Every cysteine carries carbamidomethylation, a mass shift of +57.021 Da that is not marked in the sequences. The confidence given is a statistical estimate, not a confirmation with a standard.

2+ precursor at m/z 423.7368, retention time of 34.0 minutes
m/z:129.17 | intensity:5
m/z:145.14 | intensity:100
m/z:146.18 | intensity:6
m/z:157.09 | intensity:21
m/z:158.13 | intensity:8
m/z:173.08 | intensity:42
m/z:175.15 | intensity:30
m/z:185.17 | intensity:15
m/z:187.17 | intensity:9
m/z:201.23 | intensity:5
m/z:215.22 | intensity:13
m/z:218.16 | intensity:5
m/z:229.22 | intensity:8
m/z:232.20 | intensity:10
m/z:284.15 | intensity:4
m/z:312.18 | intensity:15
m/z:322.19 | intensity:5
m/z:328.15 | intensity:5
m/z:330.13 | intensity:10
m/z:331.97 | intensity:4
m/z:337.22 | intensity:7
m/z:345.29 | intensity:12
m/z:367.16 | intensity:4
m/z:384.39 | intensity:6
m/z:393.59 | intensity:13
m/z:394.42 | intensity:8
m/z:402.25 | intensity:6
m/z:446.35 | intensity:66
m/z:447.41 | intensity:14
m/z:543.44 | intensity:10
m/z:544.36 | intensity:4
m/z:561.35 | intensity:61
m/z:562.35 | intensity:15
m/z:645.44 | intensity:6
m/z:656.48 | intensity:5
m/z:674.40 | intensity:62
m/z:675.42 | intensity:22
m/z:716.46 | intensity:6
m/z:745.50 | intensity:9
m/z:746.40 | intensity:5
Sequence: TALDTIGR
Conf.: very strong, 99%
Alternatives: none
Modifications: none; Precursor error: -1.9 ppm; Cleavages seen: 7 of 7; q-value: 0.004; From protein: Large ribosomal subunit protein bL9 (rplI, A0A2P7EF27); Observed mass: 845.459 Da; Residues whose order the peaks leave open: none
Ions assigned:
a2 145.14
y1-H2O 157.09
b2 173.08
y1 175.15
y2 232.20
y3-NH3 328.15
y3 345.29
y4 446.35
y4 isotope 447.41
y5-H2O 543.44
y5 561.35
y5 isotope 562.35
y6-H2O 656.48
y6 674.40
y6 isotope 675.42
y7 745.50
y7 isotope 746.40

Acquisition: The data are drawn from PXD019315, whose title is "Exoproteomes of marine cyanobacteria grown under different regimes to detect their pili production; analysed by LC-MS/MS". The sample is from Synechococcus sp. The sample: strain: WH7803; genotype: wild type; medium: ASW medium. Enzymatic digestion was performed using trypsin. MS instrument: Orbitrap Fusion | fragmentation: HCD. Fragment tolerance: 0.5 m/z.